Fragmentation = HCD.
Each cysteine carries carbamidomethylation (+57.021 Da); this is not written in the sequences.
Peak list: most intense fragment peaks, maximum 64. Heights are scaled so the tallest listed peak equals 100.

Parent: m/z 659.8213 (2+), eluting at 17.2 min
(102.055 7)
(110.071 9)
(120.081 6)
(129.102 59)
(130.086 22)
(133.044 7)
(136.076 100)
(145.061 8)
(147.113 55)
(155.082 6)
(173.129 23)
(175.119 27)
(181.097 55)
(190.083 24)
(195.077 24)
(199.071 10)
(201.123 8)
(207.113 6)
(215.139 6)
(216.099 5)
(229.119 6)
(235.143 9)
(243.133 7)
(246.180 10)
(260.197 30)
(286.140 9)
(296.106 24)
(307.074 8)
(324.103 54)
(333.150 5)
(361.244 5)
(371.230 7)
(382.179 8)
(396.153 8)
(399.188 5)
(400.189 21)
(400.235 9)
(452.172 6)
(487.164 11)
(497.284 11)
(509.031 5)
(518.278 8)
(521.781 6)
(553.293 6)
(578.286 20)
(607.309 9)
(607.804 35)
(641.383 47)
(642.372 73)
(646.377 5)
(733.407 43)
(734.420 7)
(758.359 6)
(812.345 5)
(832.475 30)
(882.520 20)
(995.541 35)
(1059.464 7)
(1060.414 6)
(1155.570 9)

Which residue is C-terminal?
Lysine, symbol K.

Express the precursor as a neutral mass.
1317.628 Da, obtained as 2 × (m/z − 1.00728).

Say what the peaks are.
147.113,y1 +K
260.197,y2 +L
518.278,y4 +EE
646.377,y5 +K
733.407,y6 +S
832.475,y7 +V
995.541,y8 +Y
1155.570,y9 +C
578.286,y9²⁺
324.103,b2 +YC
487.164,b3 +Y
129.102,y1-H2O
130.086,y1-NH3
371.230,y3-H2O
296.106,a2
215.139,internal-EL-CO
243.133,internal-EL
102.055,imm. E
133.044,imm. C(cam)
136.076,imm. Y

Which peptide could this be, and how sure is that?
YCYVSKEELK (near certain)

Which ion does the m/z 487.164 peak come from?
m/z: 487.164 | Ion: b3 | Description: the first 3 residues (YCY), charge 1+

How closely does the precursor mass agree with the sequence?
Compared with the calculated m/z (659.8210), the error amounts to +0.4 ppm.